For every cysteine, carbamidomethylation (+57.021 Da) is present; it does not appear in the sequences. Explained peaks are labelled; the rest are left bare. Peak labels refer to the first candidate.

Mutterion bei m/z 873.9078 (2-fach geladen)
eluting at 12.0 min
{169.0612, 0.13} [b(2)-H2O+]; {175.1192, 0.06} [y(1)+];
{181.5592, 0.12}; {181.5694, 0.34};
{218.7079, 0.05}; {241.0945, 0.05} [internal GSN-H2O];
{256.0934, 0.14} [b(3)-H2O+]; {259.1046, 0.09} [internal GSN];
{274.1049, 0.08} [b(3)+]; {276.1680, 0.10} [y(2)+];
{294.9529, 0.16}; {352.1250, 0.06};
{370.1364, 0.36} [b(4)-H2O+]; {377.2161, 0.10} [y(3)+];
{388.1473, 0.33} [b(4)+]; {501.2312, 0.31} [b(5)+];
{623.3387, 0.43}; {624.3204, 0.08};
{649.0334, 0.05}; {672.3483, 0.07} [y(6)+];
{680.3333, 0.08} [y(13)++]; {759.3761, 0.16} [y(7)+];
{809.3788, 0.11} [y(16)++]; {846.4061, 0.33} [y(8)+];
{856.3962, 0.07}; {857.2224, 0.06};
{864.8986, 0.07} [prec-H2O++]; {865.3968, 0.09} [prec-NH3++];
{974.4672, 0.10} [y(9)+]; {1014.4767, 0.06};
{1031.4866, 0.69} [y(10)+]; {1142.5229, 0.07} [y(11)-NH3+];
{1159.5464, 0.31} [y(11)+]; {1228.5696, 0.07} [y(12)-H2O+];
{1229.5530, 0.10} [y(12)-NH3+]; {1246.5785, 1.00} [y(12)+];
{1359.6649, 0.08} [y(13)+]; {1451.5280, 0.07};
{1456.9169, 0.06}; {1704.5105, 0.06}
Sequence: [+42.0106]-SGSNISQGQSSTGHTTR [good]
PTMs: acetylation on the N-terminus; Calculated mass: 1745.7929 Da; Share of listed intensity explained: 75%; Bonds covered: 13 of 16; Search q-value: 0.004; Protein's organism: Saccharomyces cerevisiae; Measured neutral mass: 1745.801 Da

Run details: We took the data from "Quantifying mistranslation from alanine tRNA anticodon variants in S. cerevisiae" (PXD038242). Origin (species): Saccharomyces cerevisiae. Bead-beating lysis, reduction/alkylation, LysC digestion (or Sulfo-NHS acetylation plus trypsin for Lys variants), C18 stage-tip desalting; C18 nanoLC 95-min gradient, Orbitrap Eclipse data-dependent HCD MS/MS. Sample conditions: material: cells; medium: medium lacking leucine and uracil. The digesting enzyme was trypsin. MS2 spectra: HCD, acquired on Orbitrap Eclipse.